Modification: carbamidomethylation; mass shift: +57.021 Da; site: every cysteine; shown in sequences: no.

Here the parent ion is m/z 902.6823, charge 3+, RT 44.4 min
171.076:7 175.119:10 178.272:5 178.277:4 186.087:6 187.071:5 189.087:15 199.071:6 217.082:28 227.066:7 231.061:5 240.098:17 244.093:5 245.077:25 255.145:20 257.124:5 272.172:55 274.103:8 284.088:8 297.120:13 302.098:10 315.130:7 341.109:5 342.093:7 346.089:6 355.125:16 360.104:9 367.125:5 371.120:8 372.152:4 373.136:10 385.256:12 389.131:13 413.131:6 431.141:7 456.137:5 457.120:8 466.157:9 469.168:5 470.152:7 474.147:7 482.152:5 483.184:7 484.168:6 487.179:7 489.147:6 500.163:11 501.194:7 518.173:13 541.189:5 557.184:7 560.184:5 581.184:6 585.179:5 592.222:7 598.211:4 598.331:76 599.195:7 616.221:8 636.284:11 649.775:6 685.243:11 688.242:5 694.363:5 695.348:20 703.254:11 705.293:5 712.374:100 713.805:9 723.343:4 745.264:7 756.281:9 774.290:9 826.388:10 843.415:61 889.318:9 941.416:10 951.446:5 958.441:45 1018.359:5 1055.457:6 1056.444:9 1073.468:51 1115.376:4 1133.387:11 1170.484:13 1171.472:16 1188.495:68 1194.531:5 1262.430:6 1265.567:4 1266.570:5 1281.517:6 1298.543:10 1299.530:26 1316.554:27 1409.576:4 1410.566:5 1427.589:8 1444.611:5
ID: SEGDEGQADEDEQQDDDMNGSS[Dehydrated]LPR
ID confidence: 45%
Also possible: SEGDEGQADEDEQQDDDMNGS[Dehydrated]SLPR (40%)
Positional isomers that this scan does not fully resolve.
From protein: DNA replication licensing factor MCM6 (MCM6, P53091)
Residues: 206-230
Precursor neutral mass: 2705.025 Da
Assigned peaks for the leading candidate:
175.119 y1
272.172 y2
385.256 y3
598.331 y6
712.374 y7
843.415 y8
958.441 y9
1073.468 y10
1188.495 y11
1316.554 y12
1444.611 y13
217.082 b2
274.103 b3
389.131 b4
518.173 b5
703.254 b7
774.290 b8
889.318 b9
1018.359 b10
1133.387 b11
1262.430 b12
255.145 y2-NH3
694.363 y7-H2O
695.348 y7-NH3
826.388 y8-NH3
941.416 y9-NH3
1055.457 y10-H2O
1056.444 y10-NH3
1170.484 y11-H2O
1171.472 y11-NH3
1298.543 y12-H2O
1299.530 y12-NH3
649.775 y12-H2O^2
1427.589 y13-NH3
713.805 y13-H2O^2
199.071 b2-H2O
371.120 b4-H2O
500.163 b5-H2O
557.184 b6-H2O
685.243 b7-H2O
756.281 b8-H2O
1115.376 b11-H2O
189.087 a2
186.087 internal GQ
187.071 internal EG
227.066 internal DE-H2O
231.061 internal DD
244.093 internal QD
245.077 internal DE
257.124 internal QQ
284.088 internal EGD-H2O
297.120 internal EGQ-H2O
302.098 internal EGD
315.130 internal EGQ
342.093 internal DED-H2O
346.089 internal DDD
355.125 internal DEQ-H2O
360.104 internal DED
372.152 internal QQD
373.136 internal DEQ
431.141 internal EGDE
474.147 internal QDDD
487.179 internal QQDD
489.147 internal DEDE
501.194 internal DEQQ

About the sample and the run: The sample analysed here came from Saccharomyces cerevisiae. Conditions of this sample: run type: fraction series; material: purified MCM2-7 double hexamer-Sld3/Sld7 protein complex; treatment: BS3 crosslinking; dose: 5 mM BS3; extract: tryptic peptides, size exclusion enriched crosslinked peptides; fraction: SEC fraction 9. The protease used was trypsin. Which instrument? Orbitrap Fusion Lumos.